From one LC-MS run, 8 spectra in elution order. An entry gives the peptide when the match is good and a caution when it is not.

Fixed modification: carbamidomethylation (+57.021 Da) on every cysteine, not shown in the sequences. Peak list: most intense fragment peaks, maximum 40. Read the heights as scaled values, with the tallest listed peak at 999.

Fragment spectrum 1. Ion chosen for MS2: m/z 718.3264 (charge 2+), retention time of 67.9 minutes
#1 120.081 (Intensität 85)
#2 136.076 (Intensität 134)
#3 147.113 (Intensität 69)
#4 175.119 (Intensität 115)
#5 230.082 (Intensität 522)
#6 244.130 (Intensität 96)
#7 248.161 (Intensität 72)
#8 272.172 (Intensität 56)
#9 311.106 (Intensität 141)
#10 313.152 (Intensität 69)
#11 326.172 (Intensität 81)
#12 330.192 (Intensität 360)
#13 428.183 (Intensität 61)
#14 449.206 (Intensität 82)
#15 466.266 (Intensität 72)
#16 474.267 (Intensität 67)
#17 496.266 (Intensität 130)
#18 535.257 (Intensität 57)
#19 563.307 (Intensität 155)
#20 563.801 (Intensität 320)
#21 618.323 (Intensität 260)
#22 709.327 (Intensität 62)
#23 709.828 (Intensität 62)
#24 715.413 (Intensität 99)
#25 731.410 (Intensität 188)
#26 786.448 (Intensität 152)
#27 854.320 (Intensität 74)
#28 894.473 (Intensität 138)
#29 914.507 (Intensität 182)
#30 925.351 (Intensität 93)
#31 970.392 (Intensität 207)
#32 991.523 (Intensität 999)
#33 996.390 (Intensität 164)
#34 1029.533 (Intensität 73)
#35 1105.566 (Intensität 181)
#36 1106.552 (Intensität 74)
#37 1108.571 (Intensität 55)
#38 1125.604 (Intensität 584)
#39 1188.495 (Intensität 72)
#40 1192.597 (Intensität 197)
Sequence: GREDSFYDFATK
ID confidence: strong
Close rivals: none in contention
Calculated mass: 1434.6416 Da; Source protein: D-alanine--D-alanine ligase (ddl, P9WP31); Species: Mycobacterium tuberculosis
Fragment annotation:
m/z 970.392: b8
m/z 136.076: Imm-Y
m/z 120.081: Imm-F
m/z 466.266: y4
m/z 248.161: y2
m/z 1188.495: b10
m/z 147.113: y1
m/z 709.828: precursor-H2O++ iso1
m/z 709.327: precursor-H2O++
m/z 428.183: b7++
Further peaks fit a co-eluting peptide: SGVSNPYLSQVER (2+, m/z 718.36): y1 175.119, b3 244.130, y5 618.323, y6 731.410, y7 894.473, y8 991.523, y9 1105.566, y10 1192.597

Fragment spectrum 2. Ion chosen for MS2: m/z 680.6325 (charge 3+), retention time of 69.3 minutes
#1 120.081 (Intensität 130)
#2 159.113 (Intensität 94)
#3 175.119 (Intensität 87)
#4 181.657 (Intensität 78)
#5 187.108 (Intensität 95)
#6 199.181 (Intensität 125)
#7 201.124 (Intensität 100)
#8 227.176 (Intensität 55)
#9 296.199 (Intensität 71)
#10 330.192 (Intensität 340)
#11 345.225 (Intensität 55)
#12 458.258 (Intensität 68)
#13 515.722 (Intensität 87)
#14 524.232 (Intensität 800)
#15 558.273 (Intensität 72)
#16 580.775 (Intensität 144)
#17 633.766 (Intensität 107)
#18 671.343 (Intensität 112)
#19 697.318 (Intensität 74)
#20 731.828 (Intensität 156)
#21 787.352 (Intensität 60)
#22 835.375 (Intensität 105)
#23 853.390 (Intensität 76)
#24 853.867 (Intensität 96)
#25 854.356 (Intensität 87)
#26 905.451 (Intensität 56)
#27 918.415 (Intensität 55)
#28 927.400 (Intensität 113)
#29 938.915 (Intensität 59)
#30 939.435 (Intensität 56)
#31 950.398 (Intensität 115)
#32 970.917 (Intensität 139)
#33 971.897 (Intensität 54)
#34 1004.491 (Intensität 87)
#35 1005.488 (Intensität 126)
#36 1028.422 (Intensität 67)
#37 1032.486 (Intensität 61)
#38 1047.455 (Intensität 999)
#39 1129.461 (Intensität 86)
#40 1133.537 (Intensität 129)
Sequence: VSFDEPVHTGDTTGM(ox)GSMR
ID confidence: weak
Close rivals: VSFDEPVHTGDTTGMGSM(ox)R, very weak
Localization is not certain.
Source protein: GDP-mannose 4,6-dehydratase (gmdA, P71790); Species: Mycobacterium tuberculosis
Fragment annotation, assuming the first:
m/z 731.828: y14++
m/z 970.917: y18++
m/z 120.081: Imm-F
m/z 927.400: y17++
m/z 633.766: y12++
m/z 853.867: y16++
m/z 187.108: b2
m/z 159.113: a2
m/z 175.119: y1
m/z 1129.461: y11
m/z 1028.422: y10
m/z 787.352: y15-H2O++
m/z 938.915: y18-CH4SO++
Further peaks fit a co-eluting peptide: LSIPDNTCDLGR (2+, m/z 680.83): b2 201.124, y3 345.225, y7 835.375, y8 950.398, y9 1047.455

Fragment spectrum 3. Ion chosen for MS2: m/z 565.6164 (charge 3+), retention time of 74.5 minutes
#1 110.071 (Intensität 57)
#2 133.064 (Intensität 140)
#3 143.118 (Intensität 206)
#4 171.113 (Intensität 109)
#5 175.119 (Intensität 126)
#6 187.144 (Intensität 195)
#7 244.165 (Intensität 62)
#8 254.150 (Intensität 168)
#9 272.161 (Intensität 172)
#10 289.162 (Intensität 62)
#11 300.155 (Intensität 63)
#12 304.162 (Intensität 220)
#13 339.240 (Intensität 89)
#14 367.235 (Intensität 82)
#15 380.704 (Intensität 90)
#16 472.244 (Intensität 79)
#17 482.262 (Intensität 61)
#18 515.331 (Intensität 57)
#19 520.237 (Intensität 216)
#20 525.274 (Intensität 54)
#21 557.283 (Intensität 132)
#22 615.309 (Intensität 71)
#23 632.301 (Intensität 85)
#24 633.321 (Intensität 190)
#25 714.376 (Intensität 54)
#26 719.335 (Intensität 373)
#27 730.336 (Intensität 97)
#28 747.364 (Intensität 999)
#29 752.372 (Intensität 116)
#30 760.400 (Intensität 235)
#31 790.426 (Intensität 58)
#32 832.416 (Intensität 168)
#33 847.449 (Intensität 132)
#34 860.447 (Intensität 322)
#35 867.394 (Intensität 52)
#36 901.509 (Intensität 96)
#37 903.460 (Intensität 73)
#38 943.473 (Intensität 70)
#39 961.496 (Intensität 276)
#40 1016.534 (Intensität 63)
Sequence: REESLHPVGEDAVEK
ID confidence: weak
Close rivals: none in contention
Fragment annotation:
m/z 747.364: y7
m/z 254.150: PVG internal
m/z 752.372: b6
m/z 730.336: y7-NH3
m/z 472.244: y9++
m/z 615.309: b5
m/z 943.473: y9
m/z 300.155: AVE internal
m/z 110.071: Imm-H
Further peaks fit a co-eluting peptide: GLTINLTDER (2+, m/z 566.30): b2 171.113, y1 175.119, b3 272.161, y2 304.162, y4 520.237, y5 633.321, y7 860.447, y8 961.496

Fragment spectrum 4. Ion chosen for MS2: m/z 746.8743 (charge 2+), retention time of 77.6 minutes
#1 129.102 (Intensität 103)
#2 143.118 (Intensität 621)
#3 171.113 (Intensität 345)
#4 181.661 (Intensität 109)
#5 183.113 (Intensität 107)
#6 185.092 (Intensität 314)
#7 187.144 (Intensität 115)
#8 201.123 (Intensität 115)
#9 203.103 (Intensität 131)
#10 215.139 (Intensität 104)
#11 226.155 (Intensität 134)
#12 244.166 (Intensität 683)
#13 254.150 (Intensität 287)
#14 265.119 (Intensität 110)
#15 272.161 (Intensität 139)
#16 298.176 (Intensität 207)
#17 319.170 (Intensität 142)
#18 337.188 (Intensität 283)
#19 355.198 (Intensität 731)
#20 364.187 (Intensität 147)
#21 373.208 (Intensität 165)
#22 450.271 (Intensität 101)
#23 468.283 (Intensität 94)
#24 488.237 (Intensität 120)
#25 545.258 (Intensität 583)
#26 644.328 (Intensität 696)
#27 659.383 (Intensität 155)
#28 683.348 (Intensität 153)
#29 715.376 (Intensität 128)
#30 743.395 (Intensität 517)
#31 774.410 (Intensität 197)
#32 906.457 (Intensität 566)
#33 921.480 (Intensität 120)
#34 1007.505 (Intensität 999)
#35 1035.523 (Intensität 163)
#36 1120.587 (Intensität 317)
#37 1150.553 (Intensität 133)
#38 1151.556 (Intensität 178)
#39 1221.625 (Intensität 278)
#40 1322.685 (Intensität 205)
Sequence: LSAADNFDIQVGSR
ID confidence: very strong
Close rivals: none in contention
Calculated mass: 1491.7318 Da; Source protein: Copper transporter MctB (mctB, P9WJ83); Species: Mycobacterium tuberculosis
Fragment annotation:
m/z 244.166: a3
m/z 254.150: b3-H2O
m/z 774.410: y7
m/z 1151.556: y10 iso1
m/z 1035.523: y9
m/z 659.383: y6
m/z 319.170: y3
m/z 272.161: b3
m/z 1150.553: y10
m/z 921.480: y8
m/z 201.123: b2
m/z 183.113: b2-H2O
Further peaks fit a co-eluting peptide: AVTTLTYVVGDEPK (2+, m/z 746.90): b2 171.113, b4 373.208, y4 488.237, y5 545.258, y6 644.328, y7 743.395, y8 906.457, y9 1007.505, b11 1120.587, y12 1322.685

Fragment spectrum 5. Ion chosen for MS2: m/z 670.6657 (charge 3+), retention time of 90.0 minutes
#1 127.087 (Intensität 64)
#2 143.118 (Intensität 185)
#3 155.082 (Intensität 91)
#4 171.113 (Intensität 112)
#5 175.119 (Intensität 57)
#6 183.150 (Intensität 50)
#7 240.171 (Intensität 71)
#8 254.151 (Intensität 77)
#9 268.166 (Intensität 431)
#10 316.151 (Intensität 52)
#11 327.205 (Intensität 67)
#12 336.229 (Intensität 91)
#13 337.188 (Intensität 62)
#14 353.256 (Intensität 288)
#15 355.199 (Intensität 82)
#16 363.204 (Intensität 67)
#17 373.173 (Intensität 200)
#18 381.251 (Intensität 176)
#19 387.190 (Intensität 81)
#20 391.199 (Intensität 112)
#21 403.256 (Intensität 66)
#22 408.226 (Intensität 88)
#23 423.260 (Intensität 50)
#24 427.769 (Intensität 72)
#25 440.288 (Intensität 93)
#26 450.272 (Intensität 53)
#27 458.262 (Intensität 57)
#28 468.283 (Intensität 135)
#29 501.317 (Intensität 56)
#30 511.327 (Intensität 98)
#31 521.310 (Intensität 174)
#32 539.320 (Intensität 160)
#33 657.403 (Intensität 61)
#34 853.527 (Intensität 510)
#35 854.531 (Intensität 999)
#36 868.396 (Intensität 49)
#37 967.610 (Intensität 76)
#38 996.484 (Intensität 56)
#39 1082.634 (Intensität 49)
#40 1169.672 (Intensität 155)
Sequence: LRSDAIAGLCNSAGFGTSGR
ID confidence: weak
Close rivals: none in contention
Fragment annotation:
m/z 355.199: b7-H2O++
m/z 127.087: b2-NH3++
m/z 175.119: y1
Further peaks fit a co-eluting peptide: AVSDIPVGVGLGVR (2+, m/z 669.89): b2 171.113, b4 373.173, y5 501.317, y7 657.403, y9 853.527

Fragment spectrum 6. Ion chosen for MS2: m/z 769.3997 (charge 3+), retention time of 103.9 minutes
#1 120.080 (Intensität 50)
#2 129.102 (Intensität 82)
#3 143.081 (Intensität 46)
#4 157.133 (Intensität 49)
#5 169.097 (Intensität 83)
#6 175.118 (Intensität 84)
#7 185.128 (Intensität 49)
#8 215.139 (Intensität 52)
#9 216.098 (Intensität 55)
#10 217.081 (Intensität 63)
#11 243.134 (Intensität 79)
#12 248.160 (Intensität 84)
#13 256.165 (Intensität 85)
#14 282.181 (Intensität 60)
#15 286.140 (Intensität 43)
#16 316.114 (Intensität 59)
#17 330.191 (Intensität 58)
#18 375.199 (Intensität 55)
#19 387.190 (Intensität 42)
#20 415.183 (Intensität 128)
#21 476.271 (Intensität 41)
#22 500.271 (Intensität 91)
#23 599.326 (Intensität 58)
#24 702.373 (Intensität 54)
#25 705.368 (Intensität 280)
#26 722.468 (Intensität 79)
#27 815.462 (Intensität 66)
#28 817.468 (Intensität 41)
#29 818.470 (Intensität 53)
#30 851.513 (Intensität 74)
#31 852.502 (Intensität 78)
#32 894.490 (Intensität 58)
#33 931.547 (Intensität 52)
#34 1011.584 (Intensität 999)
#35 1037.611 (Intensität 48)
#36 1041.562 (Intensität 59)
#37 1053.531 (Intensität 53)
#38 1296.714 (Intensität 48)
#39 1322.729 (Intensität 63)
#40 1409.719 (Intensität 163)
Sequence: AAADEALAAIPDCSVEHVLVVR
ID confidence: strong
Close rivals: none in contention
Calculated mass: 2305.1736 Da; Source protein: Acetyl-coenzyme A synthetase (acsA, P9WQD1); Species: Mycobacterium tuberculosis
Fragment annotation:
m/z 705.368: y12++
m/z 1409.719: y12
m/z 256.165: ALA internal
m/z 175.118: y1
m/z 722.468: y6
m/z 851.513: y7
m/z 282.181: AIP internal
m/z 316.114: ADE internal
m/z 599.326: y10++
m/z 1037.611: y9
m/z 143.081: b2

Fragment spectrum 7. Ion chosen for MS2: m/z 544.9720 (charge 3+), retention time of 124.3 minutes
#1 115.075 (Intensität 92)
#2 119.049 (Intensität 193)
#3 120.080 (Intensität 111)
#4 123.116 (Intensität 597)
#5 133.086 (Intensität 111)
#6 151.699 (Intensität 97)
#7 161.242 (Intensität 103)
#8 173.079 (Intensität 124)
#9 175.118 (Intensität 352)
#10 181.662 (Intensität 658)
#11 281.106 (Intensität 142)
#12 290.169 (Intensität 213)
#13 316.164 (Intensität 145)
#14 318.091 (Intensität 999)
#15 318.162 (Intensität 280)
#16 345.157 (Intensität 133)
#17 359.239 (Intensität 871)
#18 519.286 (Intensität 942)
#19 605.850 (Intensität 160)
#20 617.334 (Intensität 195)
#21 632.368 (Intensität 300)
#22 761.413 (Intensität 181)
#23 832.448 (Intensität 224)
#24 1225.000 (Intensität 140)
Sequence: TSLAMIIAAELGSSLR
ID confidence: strong
Close rivals: none in contention
Calculated mass: 1631.8916 Da; Source protein: Holliday junction branch migration complex subunit RuvB (ruvB, P9WGW1); Species: Mycobacterium tuberculosis
Fragment annotation:
m/z 519.286: y5
m/z 175.118: y1
m/z 632.368: y6
m/z 832.448: y8
m/z 617.334: b6
m/z 761.413: y7
m/z 316.164: LAM internal

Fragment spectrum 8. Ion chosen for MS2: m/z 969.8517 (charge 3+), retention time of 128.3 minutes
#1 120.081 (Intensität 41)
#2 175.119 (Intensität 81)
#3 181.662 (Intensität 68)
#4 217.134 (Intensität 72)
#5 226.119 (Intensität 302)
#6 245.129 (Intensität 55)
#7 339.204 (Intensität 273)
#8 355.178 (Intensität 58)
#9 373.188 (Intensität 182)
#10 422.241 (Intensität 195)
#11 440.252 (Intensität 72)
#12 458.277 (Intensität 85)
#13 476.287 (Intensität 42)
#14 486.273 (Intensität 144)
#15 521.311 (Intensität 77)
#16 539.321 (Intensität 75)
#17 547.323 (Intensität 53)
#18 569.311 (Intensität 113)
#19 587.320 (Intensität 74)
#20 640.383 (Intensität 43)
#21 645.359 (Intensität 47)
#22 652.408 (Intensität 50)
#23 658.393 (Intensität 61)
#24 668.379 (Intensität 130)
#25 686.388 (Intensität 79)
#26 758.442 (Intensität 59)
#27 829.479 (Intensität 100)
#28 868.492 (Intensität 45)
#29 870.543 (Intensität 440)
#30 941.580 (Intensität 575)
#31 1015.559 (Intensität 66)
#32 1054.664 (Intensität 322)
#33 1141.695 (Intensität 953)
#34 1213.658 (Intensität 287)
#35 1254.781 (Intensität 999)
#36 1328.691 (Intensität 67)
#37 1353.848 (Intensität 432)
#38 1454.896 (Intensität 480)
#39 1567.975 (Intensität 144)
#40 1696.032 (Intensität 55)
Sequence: VVLGSPLAGESLDEVLDPTWAIEEIVR
ID confidence: strong
Close rivals: none in contention
Calculated mass: 2906.5277 Da; Source protein: Sulfite reductase [ferredoxin] (sir, P9WJ03); Species: Mycobacterium tuberculosis
Fragment annotation:
m/z 1213.658: y10
m/z 829.479: y7
m/z 175.119: y1
m/z 1328.691: y11
m/z 1015.559: y8
m/z 758.442: y6
m/z 645.359: y5
Further peaks fit a co-eluting peptide: FPQLTVLSIAPLLASTIR (2+, m/z 970.58): b2 245.129, b3 373.188, y4 476.287, b4 486.273, y5 547.323, b5 587.320, b6 686.388, y8 870.543, y9 941.580, y10 1054.664, y11 1141.695, y12 1254.781, y13 1353.848, y14 1454.896, y15 1567.975, y16 1696.032

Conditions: The sample under study is from Mycobacterium tuberculosis H37Rv. Proteolysis: trypsin. For these measurements the instrument was Orbitrap Eclipse.